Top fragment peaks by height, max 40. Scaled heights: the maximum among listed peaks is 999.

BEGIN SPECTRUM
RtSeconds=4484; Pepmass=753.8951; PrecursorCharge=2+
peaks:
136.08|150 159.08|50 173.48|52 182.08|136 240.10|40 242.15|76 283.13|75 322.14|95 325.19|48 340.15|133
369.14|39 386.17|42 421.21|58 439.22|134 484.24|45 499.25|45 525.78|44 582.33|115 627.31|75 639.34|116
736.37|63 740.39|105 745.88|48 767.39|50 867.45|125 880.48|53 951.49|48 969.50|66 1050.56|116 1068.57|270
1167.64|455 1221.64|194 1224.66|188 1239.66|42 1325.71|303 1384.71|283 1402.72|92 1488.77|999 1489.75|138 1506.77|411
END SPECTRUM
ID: LQQEQLQTVVGTY (0.99)
PTMs: none
Chemical formula: C66H107N17O23
Matched intensity: 51%
Cleavages seen: 10 of 12
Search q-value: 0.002
Precursor neutral mass: 1505.776 Da
Stretches of unproven order: L1-Q2, Q3-E4
Assigned peaks:
y1	182.08
y2	283.13
y3	340.15
y4	439.22
y6	639.34
y7	767.39
y8	880.48
b2	242.15
b4	499.25
b5	627.31
b6	740.39
b8	969.50
b9	1068.57
b10	1167.64
b11	1224.66
b12	1325.71
y3-H2O	322.14
y4-H2O	421.21
b8-H2O	951.49
b9-H2O	1050.56
internal GT	159.08
internal QQE	386.17
Y immonium	136.08

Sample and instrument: The analysed material came from Homo sapiens. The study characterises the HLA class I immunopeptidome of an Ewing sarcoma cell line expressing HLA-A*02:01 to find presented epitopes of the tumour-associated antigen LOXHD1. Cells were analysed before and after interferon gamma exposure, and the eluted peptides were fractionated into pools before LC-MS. The sample: run type: fraction series; strain: SK-N-MC expressing HLA-A*02:01; material: cells; health: Ewing sarcoma; treatment: untreated; extract: HLA class I peptides (bb7.2 immunoprecipitation); fraction: 10. Protease digestion: not performed. The peptides were measured on Orbitrap Fusion.